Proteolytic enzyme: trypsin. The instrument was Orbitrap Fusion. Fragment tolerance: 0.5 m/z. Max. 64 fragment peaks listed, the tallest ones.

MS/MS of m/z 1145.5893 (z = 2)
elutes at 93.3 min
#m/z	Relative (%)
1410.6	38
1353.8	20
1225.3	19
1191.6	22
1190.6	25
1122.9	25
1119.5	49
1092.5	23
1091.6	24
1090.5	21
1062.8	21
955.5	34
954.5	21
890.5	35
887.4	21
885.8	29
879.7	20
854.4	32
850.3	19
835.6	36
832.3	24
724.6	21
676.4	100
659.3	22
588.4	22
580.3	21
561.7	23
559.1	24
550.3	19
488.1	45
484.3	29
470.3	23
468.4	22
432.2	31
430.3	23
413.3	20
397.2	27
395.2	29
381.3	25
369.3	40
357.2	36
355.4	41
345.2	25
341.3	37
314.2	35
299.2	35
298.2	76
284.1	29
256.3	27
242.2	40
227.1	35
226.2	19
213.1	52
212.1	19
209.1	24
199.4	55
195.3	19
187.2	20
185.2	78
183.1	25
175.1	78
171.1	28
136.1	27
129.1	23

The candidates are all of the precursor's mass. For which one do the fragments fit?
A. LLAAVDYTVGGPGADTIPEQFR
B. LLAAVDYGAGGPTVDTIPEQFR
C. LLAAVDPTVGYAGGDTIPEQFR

Select C (LLAAVDPTVGYAGGDTIPEQFR).

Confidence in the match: 99%
Fragment annotation: imm Y = 136.1, y(1)+ = 175.1, b(2)-H2O+ = 209.1, b(2)+ = 227.1, b(3)+ = 298.2, b(4)+ = 369.3, y(3)-H2O+ = 432.2, b(5)+ = 468.4, y(5)-NH3+ = 659.3, y(5)+ = 676.4, y(16)++ = 854.4, y(7)+ = 890.5, y(10)+ = 1119.5, y(11)+ = 1190.6, y(11)+ iso1 = 1191.6, y(12)+ = 1353.8, y(13)+ = 1410.6